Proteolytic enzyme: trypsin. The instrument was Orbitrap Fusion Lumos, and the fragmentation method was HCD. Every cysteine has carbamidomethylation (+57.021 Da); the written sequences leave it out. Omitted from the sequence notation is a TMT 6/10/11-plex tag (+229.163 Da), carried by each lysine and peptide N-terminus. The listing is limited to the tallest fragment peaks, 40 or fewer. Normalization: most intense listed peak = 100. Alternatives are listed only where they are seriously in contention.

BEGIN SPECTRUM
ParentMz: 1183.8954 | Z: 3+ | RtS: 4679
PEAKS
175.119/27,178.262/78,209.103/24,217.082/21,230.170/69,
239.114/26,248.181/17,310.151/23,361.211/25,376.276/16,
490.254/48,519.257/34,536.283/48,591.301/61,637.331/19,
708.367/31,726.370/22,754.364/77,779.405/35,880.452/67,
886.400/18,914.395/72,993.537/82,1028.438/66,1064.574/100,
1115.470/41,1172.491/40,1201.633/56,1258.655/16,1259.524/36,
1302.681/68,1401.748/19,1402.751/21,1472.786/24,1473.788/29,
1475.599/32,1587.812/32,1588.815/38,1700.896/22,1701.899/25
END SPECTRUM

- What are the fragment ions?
  y1 at 175.119, y4 at 536.283, y5 at 637.331, y6 at 708.367, y7 at 779.405, y8 at 880.452, y9 at 993.537, y10 at 1064.574, y11 at 1201.633, y12 at 1302.681, y13 at 1401.748, y14 at 1472.786, y15 at 1587.812, y16 at 1700.896, b1 at 361.211, b2 at 490.254, b3 at 591.301, b4 at 754.364, b5 at 914.395, b6 at 1028.438, b7 at 1115.470, b8 at 1172.491, b9 at 1259.524, b11 at 1475.599, y4-NH3 at 519.257, a4 at 726.370, a5 at 886.400, HA internal at 209.103, TD internal at 217.082, TH internal at 239.114, THA internal at 310.151, tag ion at 230.170, y13 13C at 1402.751, y14 13C at 1473.788, y15 13C at 1588.815, y16 13C at 1701.899

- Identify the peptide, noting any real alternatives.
  - METYCNSGSTDTSSVIDAVTHALTAATPYTR (confidence 0.99)

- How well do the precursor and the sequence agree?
  The error is +1.2 ppm, given a calculated m/z of 1183.8940.

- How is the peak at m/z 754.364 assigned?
  The ion b4 accounts for m/z 754.364: the first 4 residues (METY), charge 1+.